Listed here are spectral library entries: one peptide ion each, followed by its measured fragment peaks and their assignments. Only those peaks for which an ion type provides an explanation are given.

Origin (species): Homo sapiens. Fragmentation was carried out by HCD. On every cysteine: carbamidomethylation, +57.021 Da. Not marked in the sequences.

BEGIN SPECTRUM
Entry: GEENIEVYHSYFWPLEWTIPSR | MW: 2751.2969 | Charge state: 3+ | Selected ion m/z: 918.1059
Mass,int,assignment
211.144,147,internal-PL
226.081,29,internal-EN-H2O
243.134,48,internal-IE
244.091,23,internal-EN
334.157,29,internal-FW
340.187,188,internal-PLE
342.178,39,y3-NH3
359.204,390,y3
399.222,28,internal-TIPS
430.158,25,b4
472.289,130,y4
543.240,34,b5
549.802,211,y9^2+
573.337,308,y5
642.840,41,y10^2+
643.341,49,y10^2+ isotope
759.414,511,y6
888.458,385,y7
1001.539,191,y8
1098.594,999,y9
1105.537,42,y17^2+
1284.664,103,y10
1321.579,46,b11
1468.643,308,b12
1654.711,157,b13
END SPECTRUM
Confidence in the match: almost certain

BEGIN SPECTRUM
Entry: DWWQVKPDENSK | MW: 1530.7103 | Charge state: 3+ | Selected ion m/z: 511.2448
Mass,int,assignment
129.103,88,y1-H2O
147.113,15,y1
159.092,123,Imm-W
274.119,381,a2
284.103,110,b2-H2O
302.115,207,b2
315.146,88,internal-WQ
345.160,36,y6^2+
409.206,55,y7^2+
414.215,22,internal-WQV
458.740,36,y8^2+
477.232,22,y4
488.193,12,b3
505.245,48,precursor-H2O^3+
513.764,99,y9-H2O^2+
514.261,140,y9-NH3^2+
522.771,119,y9^2+
607.301,75,y10-NH3^2+
615.811,999,y10^2+
689.312,213,y6
817.412,46,y7
916.479,53,y8
END SPECTRUM
Confidence in the match: almost certain

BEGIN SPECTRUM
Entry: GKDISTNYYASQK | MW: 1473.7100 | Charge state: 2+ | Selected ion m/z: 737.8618
Mass,int,assignment
129.102,999,y1-H2O
136.077,55,Imm-Y
147.113,89,y1
169.097,68,b2-NH3
186.124,302,b2
275.172,72,y2
301.150,298,b3
362.203,248,y3
414.234,64,b4
433.243,66,y4
596.308,98,y5
974.458,67,y8
1061.484,298,y9
1174.566,81,y10
1289.583,123,y11
END SPECTRUM
Confidence in the match: almost certain

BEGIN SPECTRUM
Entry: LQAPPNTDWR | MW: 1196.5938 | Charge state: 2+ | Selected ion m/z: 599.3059
Mass,int,assignment
175.120,154,y1
214.156,66,a2
225.124,261,b2-NH3
242.151,999,b2
313.188,274,b3
361.199,893,y2
394.689,53,y6^2+
428.181,48,internal-PNTD
443.215,294,y7^2+
525.232,262,internal-PPNTD
691.317,44,y5
788.370,312,y6
885.423,440,y7
956.459,270,y8
END SPECTRUM
Confidence in the match: almost certain

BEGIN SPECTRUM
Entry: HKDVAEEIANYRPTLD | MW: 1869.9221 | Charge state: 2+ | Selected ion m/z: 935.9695
Mass,int,assignment
110.072,999,Imm-H
112.088,57,Imm-R-NH3
136.076,142,Imm-Y
248.151,321,b2-H2O
259.094,211,internal-EE
266.162,699,b2
363.178,238,b3-H2O
381.189,252,b3
445.230,143,y4
480.258,381,b4
551.295,227,b5
601.328,111,y5
680.339,180,b6
809.381,158,b7
867.440,416,y15^2+
869.454,156,b15^2+
878.443,224,y7
922.461,157,b8
927.456,442,precursor-NH3^2+
949.477,399,y8
993.496,134,b9
1062.564,324,y9
1191.603,218,y10
1270.611,58,b11
1320.648,343,y11
1391.690,483,y12
1490.745,295,y13
1605.780,888,y14
END SPECTRUM
Confidence in the match: almost certain